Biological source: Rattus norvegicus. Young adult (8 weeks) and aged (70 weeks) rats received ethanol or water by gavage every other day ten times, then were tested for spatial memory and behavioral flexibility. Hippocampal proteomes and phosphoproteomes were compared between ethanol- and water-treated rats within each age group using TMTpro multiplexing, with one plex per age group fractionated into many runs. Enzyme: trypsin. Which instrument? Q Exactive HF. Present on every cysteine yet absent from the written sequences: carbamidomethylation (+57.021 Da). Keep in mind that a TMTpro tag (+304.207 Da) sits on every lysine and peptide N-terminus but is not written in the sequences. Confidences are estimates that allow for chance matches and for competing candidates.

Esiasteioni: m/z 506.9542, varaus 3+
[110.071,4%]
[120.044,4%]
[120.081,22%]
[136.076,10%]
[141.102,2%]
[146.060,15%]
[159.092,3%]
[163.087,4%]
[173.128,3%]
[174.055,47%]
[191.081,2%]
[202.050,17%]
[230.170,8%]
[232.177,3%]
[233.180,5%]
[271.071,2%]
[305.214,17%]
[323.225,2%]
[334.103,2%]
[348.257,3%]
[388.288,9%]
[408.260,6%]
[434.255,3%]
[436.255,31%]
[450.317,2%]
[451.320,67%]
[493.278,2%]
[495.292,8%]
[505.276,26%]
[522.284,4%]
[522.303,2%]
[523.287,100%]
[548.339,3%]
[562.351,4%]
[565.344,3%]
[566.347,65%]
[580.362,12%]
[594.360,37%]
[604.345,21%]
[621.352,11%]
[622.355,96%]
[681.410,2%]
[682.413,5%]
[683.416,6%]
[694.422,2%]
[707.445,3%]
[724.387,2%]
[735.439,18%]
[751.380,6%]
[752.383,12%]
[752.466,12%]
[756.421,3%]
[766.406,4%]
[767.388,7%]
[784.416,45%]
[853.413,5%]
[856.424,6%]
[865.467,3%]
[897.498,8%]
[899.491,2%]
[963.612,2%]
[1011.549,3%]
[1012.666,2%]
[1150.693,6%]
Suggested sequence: MSVIW(diox)DK (90%)
Modified residues: dioxidation on W5 | Chemical formula: C56[13C]14H113N11[15N]4O19S | Calculated mass: 1517.8409 Da | Precursor mass error: -0.1 ppm
Annotated peaks:
159.092 imm(W)
305.214 cleaved tag
334.103 int. W(diox)D
408.260 a(1)
436.255 b(1)
451.320 y(1)
495.292 a(2)
505.276 b(2)-H2O
523.287 b(2)
548.339 y(2)-H2O
566.347 y(2)
594.360 a(3)
604.345 b(3)-H2O
622.355 b(3)
707.445 a(4)
735.439 b(4)
766.406 y(3)-H2O
767.388 y(3)-NH3
784.416 y(3)
897.498 y(4)